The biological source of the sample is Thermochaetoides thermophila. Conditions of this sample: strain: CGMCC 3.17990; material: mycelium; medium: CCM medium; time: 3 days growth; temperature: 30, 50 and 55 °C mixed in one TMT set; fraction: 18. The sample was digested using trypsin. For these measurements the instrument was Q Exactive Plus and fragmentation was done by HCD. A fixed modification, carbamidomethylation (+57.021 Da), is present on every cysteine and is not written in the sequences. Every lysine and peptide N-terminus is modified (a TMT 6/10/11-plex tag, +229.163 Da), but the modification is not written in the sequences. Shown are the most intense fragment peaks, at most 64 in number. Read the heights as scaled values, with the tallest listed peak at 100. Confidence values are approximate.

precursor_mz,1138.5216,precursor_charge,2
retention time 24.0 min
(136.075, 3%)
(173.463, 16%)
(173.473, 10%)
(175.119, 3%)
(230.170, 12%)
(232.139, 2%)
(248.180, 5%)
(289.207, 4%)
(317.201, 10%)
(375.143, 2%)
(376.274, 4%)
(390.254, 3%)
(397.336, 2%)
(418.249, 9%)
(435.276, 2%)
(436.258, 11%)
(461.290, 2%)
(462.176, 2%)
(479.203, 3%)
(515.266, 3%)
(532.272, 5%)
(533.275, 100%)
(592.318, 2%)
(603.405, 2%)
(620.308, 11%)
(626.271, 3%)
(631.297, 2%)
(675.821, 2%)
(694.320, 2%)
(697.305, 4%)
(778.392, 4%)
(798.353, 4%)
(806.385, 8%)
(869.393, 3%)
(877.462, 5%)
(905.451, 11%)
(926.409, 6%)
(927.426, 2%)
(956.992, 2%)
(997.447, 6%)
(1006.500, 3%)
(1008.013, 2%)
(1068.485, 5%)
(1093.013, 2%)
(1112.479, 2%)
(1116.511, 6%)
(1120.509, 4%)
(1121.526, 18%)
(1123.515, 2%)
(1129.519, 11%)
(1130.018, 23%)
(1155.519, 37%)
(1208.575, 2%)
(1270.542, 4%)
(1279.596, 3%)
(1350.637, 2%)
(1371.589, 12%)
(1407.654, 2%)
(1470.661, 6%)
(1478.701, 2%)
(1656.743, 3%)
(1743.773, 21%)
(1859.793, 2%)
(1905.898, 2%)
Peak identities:
y1 175.119
whole tag 230.170
y2 232.139
a1 289.207
b1 317.201
y3-17 375.143
a2 390.254
b2 418.249
y4-17 462.176
y4 479.203
b3-18 515.266
b3 533.275
b4 620.308
y5 626.271
y6 697.305
a5 778.392
y7 798.353
b5 806.385
y8 869.393
a6 877.462
b6 905.451
y9 926.409
y10 997.447
b7 1006.500
y11 1068.485
b8 1121.526
prec-18^2 1129.519
prec-17^2 1130.018
y12 1155.519
y13 1270.542
b10 1279.596
b11 1350.637
y14 1371.589
b12 1407.654
y15 1470.661
b13 1478.701
y16 1656.743
y17 1743.773
Leading candidate: STN[+0.9840]SWVTDSAAGATAFSCGR
Assignment confidence: very strong
Chemical formula: C92[13C]4H147N26[15N]O35S | Calculated monoisotopic mass: 2275.0378 Da | Cleavages seen: 18 of 19 | Protein: Alkaline phosphatase (CTHT_0027060, G0S6W0) | Position in protein: 733-752 | Taxon: Chaetomium thermophilum | Order not shown by the fragments: S17-C18